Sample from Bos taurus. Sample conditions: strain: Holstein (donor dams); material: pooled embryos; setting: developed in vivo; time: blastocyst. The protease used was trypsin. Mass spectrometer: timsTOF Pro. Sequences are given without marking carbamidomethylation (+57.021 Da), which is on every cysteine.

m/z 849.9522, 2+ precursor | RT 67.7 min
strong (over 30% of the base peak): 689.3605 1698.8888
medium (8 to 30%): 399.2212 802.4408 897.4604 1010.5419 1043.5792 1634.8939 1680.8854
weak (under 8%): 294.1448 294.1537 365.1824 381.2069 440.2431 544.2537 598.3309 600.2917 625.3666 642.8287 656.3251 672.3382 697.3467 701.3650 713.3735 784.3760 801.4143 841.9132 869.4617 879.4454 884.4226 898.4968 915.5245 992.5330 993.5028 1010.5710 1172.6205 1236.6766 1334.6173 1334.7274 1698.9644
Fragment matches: 294.14 [y2]; 365.18 [y3]; 689.36 [y6]; 802.44 [y7]; 915.52 [y8]; 1043.58 [y9]; 1172.62 [y10]; 701.37 [y12²⁺]; 399.22 [b4]; 656.33 [b6]; 784.38 [b7]; 897.46 [b8]; 1010.54 [b9]; 1334.73 [b12]; 672.34 [y6-NH3]; 898.50 [y8-NH3]; 1236.68 [y11-CH4SO]; 381.21 [b4-H2O]; 879.45 [b8-H2O]; 992.53 [b9-H2O]; 993.50 [b9-NH3]; 869.46 [a8]; 1698.89 [precursor]; 440.24 [PLTQ internal]; 697.35 [PLTQEQ internal]
First choice: SPLTQEQLIPNLAM(+15.99)K (99%)
Chemical formula: C74H127N19O24S
Calculated mass: 1697.9022 Da
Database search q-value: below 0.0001